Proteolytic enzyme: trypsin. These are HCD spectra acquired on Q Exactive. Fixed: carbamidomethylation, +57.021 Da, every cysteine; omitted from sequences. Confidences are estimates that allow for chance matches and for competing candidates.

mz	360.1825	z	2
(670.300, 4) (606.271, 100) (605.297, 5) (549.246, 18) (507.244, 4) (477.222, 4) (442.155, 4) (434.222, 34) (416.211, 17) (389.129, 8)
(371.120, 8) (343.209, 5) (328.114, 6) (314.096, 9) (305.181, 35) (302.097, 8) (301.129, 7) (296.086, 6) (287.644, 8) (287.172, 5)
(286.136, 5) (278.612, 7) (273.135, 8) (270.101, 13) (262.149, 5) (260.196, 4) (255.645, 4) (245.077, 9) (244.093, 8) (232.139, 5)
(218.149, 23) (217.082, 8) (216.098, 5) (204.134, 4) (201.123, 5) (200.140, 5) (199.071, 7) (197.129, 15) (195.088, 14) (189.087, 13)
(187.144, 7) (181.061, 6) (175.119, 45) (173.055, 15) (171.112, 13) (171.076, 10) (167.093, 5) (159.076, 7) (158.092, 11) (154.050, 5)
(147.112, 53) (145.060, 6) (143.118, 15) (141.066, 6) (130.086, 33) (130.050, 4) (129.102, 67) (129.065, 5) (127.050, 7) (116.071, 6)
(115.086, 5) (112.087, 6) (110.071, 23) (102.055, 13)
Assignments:
- 147.112: y1 +K
- 218.149: y2 +A
- 305.181: y3 +S
- 434.222: y4 +E
- 549.246: y5 +D
- 606.271: y6 +G
- 171.112: b2 +LG
- 286.136: b3 +D
- 129.102: y1-H2O
- 130.086: y1-NH3
- 200.140: y2-H2O
- 201.123: y2-NH3
- 287.172: y3-H2O
- 416.211: y4-H2O
- 143.118: a2
- 141.066: int. SA-H2O
- 145.060: int. GD-CO
- 159.076: int. SA
- 173.055: int. GD
- 189.087: int. ES-CO
- 199.071: int. ES-H2O
- 217.082: int. ES
- 245.077: int. DE
- 302.097: int. GDE
- 389.129: int. GDES
- 102.055: E immonium
Best match: LGDESAK
Confidence: very strong, 99%
Other contenders: none found
Modified residues: none
Molecular formula: C29H50N8O13
Monoisotopic mass: 718.3497 Da
Error: +1.0 ppm
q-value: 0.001
Measured neutral mass: 718.350 Da
Residues whose order the peaks leave open: none